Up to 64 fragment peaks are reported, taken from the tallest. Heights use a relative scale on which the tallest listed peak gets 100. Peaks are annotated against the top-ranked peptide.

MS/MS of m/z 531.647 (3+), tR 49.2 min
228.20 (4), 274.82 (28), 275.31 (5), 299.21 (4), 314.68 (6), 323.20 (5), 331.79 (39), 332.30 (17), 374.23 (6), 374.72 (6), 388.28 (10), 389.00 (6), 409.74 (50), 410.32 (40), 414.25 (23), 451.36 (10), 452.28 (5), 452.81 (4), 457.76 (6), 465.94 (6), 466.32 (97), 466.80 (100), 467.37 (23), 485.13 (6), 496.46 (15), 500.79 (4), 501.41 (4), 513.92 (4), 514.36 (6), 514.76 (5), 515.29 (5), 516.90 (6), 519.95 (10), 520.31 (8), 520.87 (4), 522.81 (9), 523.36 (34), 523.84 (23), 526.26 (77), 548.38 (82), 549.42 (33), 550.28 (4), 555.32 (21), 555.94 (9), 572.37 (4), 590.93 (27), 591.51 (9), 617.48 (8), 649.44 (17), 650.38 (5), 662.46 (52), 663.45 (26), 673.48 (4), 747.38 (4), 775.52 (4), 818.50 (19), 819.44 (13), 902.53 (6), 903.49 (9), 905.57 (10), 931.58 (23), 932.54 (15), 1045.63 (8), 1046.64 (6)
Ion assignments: 451.36 (y1); 662.46 (y3); 818.50 (y4); 409.74 (y4^2); 775.52 (b4); 388.28 (b4^2); 520.31 (a2); 274.82 (y2^2 or b2^2); 331.79 (y3^2 or b3^2); 466.32 (y5^2 or b5^2); 523.36 (y6^2 or b6^2); 548.38 (y2 or b2); 931.58 (b5 or y5); 663.45 (y3 13C)
Suggested sequence: (tmtpro)-DQNLRNPK(tmtpro) (possible, 60%)
Precursor neutral mass: 1591.919 Da

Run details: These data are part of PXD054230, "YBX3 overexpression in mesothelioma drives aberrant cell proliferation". The biological material was derived from Homo sapiens. Sample conditions: material: cultured cells; extract: OOPS interface (RNA-bound proteins); mixed conditions: mesothelioma patient-derived cell lines 7T, 8T, 13T and healthy primary control cells. Cleaved with trypsin. Precursors were fragmented using CID; instrument: Orbitrap Fusion Lumos. Fragment masses are of low resolution, good to about 0.5 m/z.